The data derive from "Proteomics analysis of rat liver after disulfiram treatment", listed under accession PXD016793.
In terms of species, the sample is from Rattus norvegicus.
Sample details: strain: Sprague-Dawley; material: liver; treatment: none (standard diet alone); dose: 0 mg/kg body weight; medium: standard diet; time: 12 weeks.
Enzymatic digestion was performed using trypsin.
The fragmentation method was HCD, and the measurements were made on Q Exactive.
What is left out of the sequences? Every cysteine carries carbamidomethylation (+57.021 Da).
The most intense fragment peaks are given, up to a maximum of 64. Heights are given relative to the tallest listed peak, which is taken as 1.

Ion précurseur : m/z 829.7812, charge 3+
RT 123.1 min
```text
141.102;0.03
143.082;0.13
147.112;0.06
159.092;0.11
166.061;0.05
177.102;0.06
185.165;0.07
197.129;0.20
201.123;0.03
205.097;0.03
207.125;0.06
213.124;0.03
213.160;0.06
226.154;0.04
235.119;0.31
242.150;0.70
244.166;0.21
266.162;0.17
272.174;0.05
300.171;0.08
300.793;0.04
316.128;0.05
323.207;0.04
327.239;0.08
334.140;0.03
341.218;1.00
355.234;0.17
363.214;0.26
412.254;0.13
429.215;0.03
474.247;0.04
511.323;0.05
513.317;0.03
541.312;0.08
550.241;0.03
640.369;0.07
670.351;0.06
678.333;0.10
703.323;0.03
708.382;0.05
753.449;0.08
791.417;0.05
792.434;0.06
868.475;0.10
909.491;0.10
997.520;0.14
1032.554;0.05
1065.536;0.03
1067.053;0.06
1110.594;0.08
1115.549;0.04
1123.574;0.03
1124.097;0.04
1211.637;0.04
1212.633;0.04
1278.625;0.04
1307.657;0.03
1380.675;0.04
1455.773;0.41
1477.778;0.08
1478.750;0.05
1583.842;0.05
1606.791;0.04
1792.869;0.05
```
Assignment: AAVLWEPHKPFTIEDIEVAPPK
Reliability: near certain, 99%
Calculated monoisotopic mass: 2486.3209 Da | Mass error: +0.3 ppm | Cleavages seen: 18 of 21 | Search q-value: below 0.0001 | Precursor neutral mass: 2486.322 Da
Assignments:
- b2, 143.082
- y1, 147.112
- W immonium, 159.092
- internal-VL-CO, 185.165
- internal-PH-CO, 207.125
- internal-VL, 213.160
- y2-H2O, 226.154
- internal-PH, 235.119
- b3, 242.150
- y2, 244.166
- internal-HK, 266.162
- internal-LW-CO, 272.174
- internal-LW, 300.171
- internal-WE, 316.128
- y3-H2O, 323.207
- a4, 327.239
- y3, 341.218
- b4, 355.234
- internal-PHK, 363.214
- y4, 412.254
- internal-LWE, 429.215
- y5, 511.323
- a5, 513.317
- b5, 541.312
- internal-WEPH, 550.241
- y6, 640.369
- b6, 670.351
- internal-PHKPFT, 708.382
- y7, 753.449
- y14^2, 792.434
- y8, 868.475
- y16^2, 909.491
- y9, 997.520
- b9, 1032.554
- b19-NH3^2, 1065.536
- y18^2, 1067.053
- y10, 1110.594
- y11, 1211.637
- y11 13C, 1212.633
- y13, 1455.773